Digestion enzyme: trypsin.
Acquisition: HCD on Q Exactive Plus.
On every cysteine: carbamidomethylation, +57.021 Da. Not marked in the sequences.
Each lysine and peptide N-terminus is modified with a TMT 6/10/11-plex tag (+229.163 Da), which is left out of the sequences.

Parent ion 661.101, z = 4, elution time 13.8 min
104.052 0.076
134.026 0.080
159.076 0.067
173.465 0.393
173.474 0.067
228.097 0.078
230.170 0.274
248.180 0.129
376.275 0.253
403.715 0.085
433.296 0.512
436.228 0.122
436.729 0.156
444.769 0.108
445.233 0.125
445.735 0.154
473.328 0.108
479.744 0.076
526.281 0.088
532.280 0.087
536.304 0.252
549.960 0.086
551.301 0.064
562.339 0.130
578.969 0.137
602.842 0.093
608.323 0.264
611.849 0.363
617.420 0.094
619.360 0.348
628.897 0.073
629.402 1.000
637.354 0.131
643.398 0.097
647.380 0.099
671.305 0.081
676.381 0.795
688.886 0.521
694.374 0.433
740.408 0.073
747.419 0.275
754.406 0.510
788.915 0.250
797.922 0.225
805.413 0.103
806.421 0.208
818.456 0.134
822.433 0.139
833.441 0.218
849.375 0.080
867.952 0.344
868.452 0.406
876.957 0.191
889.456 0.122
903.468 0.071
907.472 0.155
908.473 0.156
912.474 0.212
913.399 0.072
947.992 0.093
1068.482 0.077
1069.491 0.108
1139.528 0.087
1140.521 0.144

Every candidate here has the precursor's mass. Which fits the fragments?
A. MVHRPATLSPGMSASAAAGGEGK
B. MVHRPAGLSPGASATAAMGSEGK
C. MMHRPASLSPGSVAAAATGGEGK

A, i.e. MVHRPATLSPGMSASAAAGGEGK. b and y ions matched to peaks: 16 for A, 4 for B and 6 for C.

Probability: 0.99
Peak identities: 104.052 M immonium; 159.076 internal-SA; 230.170 intact tag; 376.275 y_1; 433.296 y_2; 532.280 b_13+++; 562.339 y_3; 602.842 b_9-H2O++; 611.849 b_9++; 619.360 y_4; 676.381 y_5; 688.886 b_11++; 747.419 y_6; 754.406 b_12++; 788.915 b_13-H2O++; 797.922 b_13++; 818.456 y_7; 833.441 b_14++; 867.952 b_15-H2O++; 868.452 b_15-H2O++ 13C; 876.957 b_15++; 903.468 b_16-H2O++; 912.474 b_16++; 947.992 b_17++